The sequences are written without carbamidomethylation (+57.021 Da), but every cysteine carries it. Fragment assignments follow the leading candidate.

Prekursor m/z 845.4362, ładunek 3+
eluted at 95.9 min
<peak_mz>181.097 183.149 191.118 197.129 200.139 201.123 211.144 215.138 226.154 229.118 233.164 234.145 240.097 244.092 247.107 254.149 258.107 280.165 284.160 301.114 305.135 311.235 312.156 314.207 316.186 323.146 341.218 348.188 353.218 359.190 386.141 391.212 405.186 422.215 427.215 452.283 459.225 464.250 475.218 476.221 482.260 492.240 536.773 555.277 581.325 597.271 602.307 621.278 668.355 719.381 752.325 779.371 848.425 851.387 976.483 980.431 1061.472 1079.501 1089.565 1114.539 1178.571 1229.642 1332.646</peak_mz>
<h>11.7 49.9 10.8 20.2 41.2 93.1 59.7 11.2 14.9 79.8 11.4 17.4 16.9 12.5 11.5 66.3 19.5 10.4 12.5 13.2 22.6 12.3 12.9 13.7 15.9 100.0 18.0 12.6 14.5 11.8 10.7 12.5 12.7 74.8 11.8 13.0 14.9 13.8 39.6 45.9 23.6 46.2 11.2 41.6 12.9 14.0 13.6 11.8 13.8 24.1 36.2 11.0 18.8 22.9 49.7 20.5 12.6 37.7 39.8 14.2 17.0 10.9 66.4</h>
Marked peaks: 234.15 [y2 +SK]; 348.19 [y3 +N]; 492.24 [y5 +GS]; 621.28 [y6 +E]; 752.33 [y7 +M]; 851.39 [y8 +V]; 980.43 [y9 +E]; 1079.50 [y10 +V]; 1178.57 [y11 +V]; 1332.65 [y13 +PG]; 323.15 [b3 +ANH]; 422.22 [b4 +V]; 719.38 [b7 +PTV]; 848.43 [b8 +E]; 976.48 [b9 +Q]; 1089.57 [b10 +L]; 475.22 [y5-17]; 305.14 [b3-18]; 405.19 [b4-17]; 602.31 [b6-18]; 536.77 [b10-17(2+)]; 183.15 [int(LP-28)]; 197.13 [int(VP)]; 201.12 [int(TV)]; 211.14 [int(LP)]; 229.12 [int(VE)]; 240.10 [int(EQ-18)]; 254.15 [int(PGV)]; 258.11 [int(EQ)]; 353.22 [int(PGVV)]; 427.22 [int(PTVE)]; 452.28 [int(QLLP)]; 459.23 [int(VEVM)]; 482.26 [int(PGVVE)]; 555.28 [int(PTVEQ)]; 581.33 [int(PGVVEV)]
First choice: ANHVPTVEQLLPGVVEVMEGSNSK
ID confidence: very strong
Could also be: n/a
Modified residues: none; Formula: C109H180N30O37S; Calculated monoisotopic mass: 2533.2846 Da; Precursor error: +0.8 ppm; Share of listed intensity explained: 75%; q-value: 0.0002; Protein: ATP synthase subunit delta, mitochondrial (ATP16, Q12165); Residues: 65-88; Organism: Saccharomyces cerevisiae; Observed mass: 2533.287 Da; Peptide ends: one end was not made by the enzyme; Residues the ladder does not order: A1-H3, P5-V7, P12-G13, G20-S21, S23-K24

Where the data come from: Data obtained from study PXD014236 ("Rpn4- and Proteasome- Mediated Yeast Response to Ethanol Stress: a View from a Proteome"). In terms of species, the sample is from Saccharomyces cerevisiae. The sample: medium: YPD. Proteins were proteolysed with trypsin. Data acquired on Q Exactive HF.